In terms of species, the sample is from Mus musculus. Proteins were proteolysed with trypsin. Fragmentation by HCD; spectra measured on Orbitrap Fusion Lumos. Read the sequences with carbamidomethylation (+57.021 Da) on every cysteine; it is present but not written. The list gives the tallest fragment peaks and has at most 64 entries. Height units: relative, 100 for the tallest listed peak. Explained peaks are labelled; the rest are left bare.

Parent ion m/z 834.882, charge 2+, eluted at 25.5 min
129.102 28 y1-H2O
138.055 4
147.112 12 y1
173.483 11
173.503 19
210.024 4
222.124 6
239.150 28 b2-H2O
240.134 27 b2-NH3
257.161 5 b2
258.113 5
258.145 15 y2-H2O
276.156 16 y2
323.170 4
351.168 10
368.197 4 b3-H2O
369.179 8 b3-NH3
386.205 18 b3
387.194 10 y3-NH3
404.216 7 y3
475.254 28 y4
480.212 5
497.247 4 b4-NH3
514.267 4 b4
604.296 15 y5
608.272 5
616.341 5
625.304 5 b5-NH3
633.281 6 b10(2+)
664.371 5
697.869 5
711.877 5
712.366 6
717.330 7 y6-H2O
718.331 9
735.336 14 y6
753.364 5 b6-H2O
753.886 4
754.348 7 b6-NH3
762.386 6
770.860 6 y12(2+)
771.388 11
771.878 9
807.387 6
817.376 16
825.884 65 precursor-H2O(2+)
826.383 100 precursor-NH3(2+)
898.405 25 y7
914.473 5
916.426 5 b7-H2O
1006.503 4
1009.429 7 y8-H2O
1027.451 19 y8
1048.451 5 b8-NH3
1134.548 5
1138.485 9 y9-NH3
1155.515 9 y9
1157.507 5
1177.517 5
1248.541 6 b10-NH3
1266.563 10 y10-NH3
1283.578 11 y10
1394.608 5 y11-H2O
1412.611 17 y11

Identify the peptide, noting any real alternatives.
QKEQQEYMEAQEK
Confidence: 99%
Lower-ranked matches: none